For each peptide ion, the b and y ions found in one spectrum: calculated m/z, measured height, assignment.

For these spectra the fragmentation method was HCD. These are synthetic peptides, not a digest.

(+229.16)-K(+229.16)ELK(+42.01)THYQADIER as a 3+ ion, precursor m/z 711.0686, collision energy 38
(175.119,100.0) y(1), (294.218,5.0) b(1)^2,
(304.162,9.0) y(2), (358.739,47.0) b(2)^2,
(415.281,21.0) b(3)^2, (417.246,93.0) y(3),
(500.334,69.0) b(4)^2, (516.249,17.0) y(8)^2,
(532.273,11.0) y(4), (550.858,40.0) b(5)^2,
(566.773,4.0) y(9)^2, (587.428,10.0) b(1),
(603.310,20.0) y(5), (619.387,60.0) b(6)^2,
(700.919,20.0) b(7)^2, (716.471,22.0) b(2),
(731.368,41.0) y(6), (764.948,24.0) b(8)^2,
(800.467,5.0) b(9)^2, (829.555,8.0) b(3),
(857.980,44.0) b(10)^2, (894.432,54.0) y(7),
(914.522,5.0) b(11)^2, (979.043,16.0) b(12)^2,
(999.660,12.0) b(4), (1031.490,22.0) y(8),
(1100.708,11.0) b(5), (1132.538,19.0) y(9),
(1302.644,7.0) y(10), (1415.728,6.0) y(11),
(1544.770,4.0) y(12)

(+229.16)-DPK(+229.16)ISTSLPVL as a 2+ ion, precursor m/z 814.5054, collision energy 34
(231.170,7.0) y(2), (328.223,29.0) y(3),
(345.197,31.0) b(1), (441.307,2.0) y(4),
(500.316,7.0) b(5)^2, (550.839,18.0) b(6)^2,
(594.355,100.0) b(7)^2, (629.387,1.0) y(6),
(650.897,81.0) b(8)^2, (699.424,13.0) b(9)^2,
(748.958,16.0) b(10)^2, (799.508,3.0) b(3),
(912.592,3.0) b(4), (999.624,1.0) b(5),
(1100.672,2.0) b(6), (1187.704,7.0) b(7),
(1283.814,4.0) y(10), (1300.788,7.0) b(8)

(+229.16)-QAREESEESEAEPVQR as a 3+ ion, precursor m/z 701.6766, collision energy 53
(175.119,100.0) y(1), (250.153,2.0) y(4)^2,
(293.187,12.0) b(3)^2, (303.178,24.0) y(2),
(357.708,4.0) b(4)^2, (358.229,59.0) b(1),
(402.246,11.0) y(3), (422.230,14.0) b(5)^2,
(429.266,34.0) b(2), (465.746,4.0) b(6)^2,
(499.299,84.0) y(4), (530.267,25.0) b(7)^2,
(594.788,36.0) b(8)^2, (628.341,5.0) y(5),
(638.304,28.0) b(9)^2, (699.378,17.0) y(6),
(702.826,28.0) b(10)^2, (738.344,6.0) b(11)^2,
(828.421,5.0) y(7), (843.452,3.0) b(5),
(915.453,8.0) y(8), (1059.527,3.0) b(7),
(1188.569,3.0) b(8), (1404.644,3.0) b(10)

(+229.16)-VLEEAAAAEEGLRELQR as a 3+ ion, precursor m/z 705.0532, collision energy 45
(175.119,100.0) y(1), (303.178,13.0) y(2),
(329.239,76.0) b(1), (351.206,4.0) y(5)^2,
(416.262,27.0) y(3), (436.259,21.0) y(7)^2,
(442.323,37.0) b(2), (500.780,12.0) y(8)^2,
(545.304,21.0) y(4), (565.302,1.0) y(9)^2,
(571.365,55.0) b(3), (600.820,2.0) y(10)^2,
(636.339,2.0) y(11)^2, (671.857,2.0) y(12)^2,
(700.408,82.0) b(4), (701.405,28.0) y(5),
(707.376,6.0) y(13)^2, (771.445,54.0) b(5),
(771.897,4.0) y(14)^2, (814.489,3.0) y(6),
(836.418,3.0) y(15)^2, (842.482,27.0) b(6),
(871.511,3.0) y(7), (892.961,5.0) y(16)^2,
(913.519,11.0) b(7), (984.556,6.0) b(8),
(1129.596,2.0) y(9), (1342.707,2.0) y(12)

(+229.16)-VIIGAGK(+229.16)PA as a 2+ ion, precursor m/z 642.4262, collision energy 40
(187.108,8.0) y(2), (329.239,100.0) b(1),
(442.323,68.0) b(2), (544.366,8.0) y(3),
(549.376,26.0) b(7)^2, (555.407,27.0) b(3),
(601.387,14.0) y(4), (612.428,15.0) b(4),
(672.424,10.0) y(5), (683.465,13.0) b(5),
(729.446,30.0) y(6), (740.487,8.0) b(6),
(842.530,19.0) y(7), (955.614,14.0) y(8)

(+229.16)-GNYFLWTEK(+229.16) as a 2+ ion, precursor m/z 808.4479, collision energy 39
(287.192,37.0) b(1), (376.276,100.0) y(1),
(401.235,73.0) b(2), (505.318,41.0) y(2),
(564.298,68.0) b(3), (606.366,56.0) y(3),
(711.366,91.0) b(4), (792.445,50.0) y(4),
(824.450,67.0) b(5), (905.529,23.0) y(5),
(1010.530,17.0) b(6), (1052.598,12.0) y(6),
(1111.577,7.0) b(7), (1215.661,3.0) y(7),
(1240.620,5.0) b(8), (1329.704,1.0) y(8)

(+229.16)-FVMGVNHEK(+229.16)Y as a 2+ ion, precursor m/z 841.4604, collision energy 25
(377.239,44.0) b(1), (476.307,51.0) b(2),
(539.339,43.0) y(2), (603.811,6.0) y(8)^2,
(607.348,31.0) b(3), (653.345,10.0) y(9)^2,
(664.369,19.0) b(4), (668.382,19.0) y(3),
(750.924,100.0) b(9)^2, (763.437,31.0) b(5),
(805.441,25.0) y(4), (877.480,14.0) b(6),
(919.484,29.0) y(5), (1014.539,12.0) b(7),
(1018.552,6.0) y(6), (1075.573,24.0) y(7),
(1143.582,16.0) b(8), (1206.614,25.0) y(8),
(1305.682,17.0) y(9)

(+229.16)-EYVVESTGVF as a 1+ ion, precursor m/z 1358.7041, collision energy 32
(359.213,29.0) b(1), (522.276,67.0) b(2),
(621.345,100.0) b(3), (720.413,74.0) b(4),
(849.456,81.0) b(5), (936.488,36.0) b(6),
(1037.535,16.0) b(7), (1094.557,40.0) b(8),
(1193.625,28.0) b(9)

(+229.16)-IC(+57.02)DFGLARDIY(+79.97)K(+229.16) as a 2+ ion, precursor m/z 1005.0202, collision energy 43
(343.254,50.0) b(1), (376.276,40.0) y(1),
(503.285,19.0) b(2), (581.816,4.0) b(8)^2,
(618.312,100.0) b(3), (619.305,32.0) y(2),
(622.834,2.0) y(8)^2, (639.329,17.0) b(9)^2,
(696.368,21.0) y(9)^2, (732.389,30.0) y(3),
(765.380,17.0) b(4), (822.402,32.0) b(5),
(847.416,16.0) y(4), (935.486,21.0) b(6),
(1006.523,12.0) b(7), (1162.624,6.0) b(8),
(1277.651,10.0) b(9), (1391.729,5.0) y(9)

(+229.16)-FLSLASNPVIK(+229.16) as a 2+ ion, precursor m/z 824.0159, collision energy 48
(376.276,67.0) y(1), (377.239,100.0) b(1),
(489.360,28.0) y(2), (490.323,50.0) b(2),
(577.355,76.0) b(3), (588.428,5.0) y(3),
(685.481,19.0) y(4), (690.439,33.0) b(4),
(761.476,21.0) b(5), (848.508,11.0) b(6),
(962.551,9.0) b(7)